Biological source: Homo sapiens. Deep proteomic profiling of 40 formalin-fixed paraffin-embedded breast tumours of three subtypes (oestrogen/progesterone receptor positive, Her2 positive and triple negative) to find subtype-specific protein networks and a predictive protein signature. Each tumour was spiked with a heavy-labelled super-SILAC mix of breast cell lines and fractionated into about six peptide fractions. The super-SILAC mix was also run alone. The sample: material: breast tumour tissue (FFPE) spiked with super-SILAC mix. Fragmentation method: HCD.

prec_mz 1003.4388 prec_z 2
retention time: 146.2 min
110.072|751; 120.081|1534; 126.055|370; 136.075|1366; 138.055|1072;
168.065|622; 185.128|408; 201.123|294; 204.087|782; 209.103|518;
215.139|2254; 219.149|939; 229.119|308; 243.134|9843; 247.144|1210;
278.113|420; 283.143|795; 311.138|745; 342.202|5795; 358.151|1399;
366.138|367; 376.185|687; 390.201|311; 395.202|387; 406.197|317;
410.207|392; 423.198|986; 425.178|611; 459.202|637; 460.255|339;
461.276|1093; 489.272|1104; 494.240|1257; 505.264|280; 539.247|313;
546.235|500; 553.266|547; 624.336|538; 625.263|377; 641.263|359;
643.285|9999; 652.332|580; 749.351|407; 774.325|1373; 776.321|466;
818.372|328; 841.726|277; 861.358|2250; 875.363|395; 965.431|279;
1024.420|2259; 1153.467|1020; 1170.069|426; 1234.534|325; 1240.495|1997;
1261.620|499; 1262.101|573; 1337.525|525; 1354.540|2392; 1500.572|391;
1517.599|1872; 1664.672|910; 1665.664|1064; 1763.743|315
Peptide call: LEVFYNSEYSMPSTHAM
Posterior probability: 99%
Calculated mass: 2004.8598 Da; Precursor error: +1.6 ppm; Share of listed intensity explained: 84%; Protein: Sphingosine-1-phosphate phosphatase 1 (SGPP1, Q9BX95); Position in protein: 194-210; Species: Homo sapiens; Precursor neutral mass: 2004.863 Da
Assigned peaks: 358.151 is y3, 459.202 is y4, 546.235 is y5, 643.285 is y6, 774.325 is y7, 861.358 is y8, 1024.420 is y9, 1153.467 is y10, 1240.495 is y11, 1354.540 is y12, 1517.599 is y13, 1664.672 is y14, 1763.743 is y15, 243.134 is b2, 342.202 is b3, 489.272 is b4, 652.332 is b5, 1500.572 is y13-NH3, 749.351 is b6-NH3, 965.431 is b8-NH3, 215.139 is a2, 461.276 is a4, 624.336 is a5, 201.123 is int. EV-CO, 209.103 is int. HA, 219.149 is int. VF-CO, 229.119 is int. EV, 247.144 is int. VF, 278.113 is int. YN, 283.143 is int. FY-CO, 311.138 is int. FY, 376.185 is int. EVF, 410.207 is int. VFY, 423.198 is int. PSTH, 425.178 is int. FYN, 539.247 is int. EVFY, 110.072 is H immonium, 120.081 is F immonium, 136.075 is Y immonium, 1665.664 is y14 isotope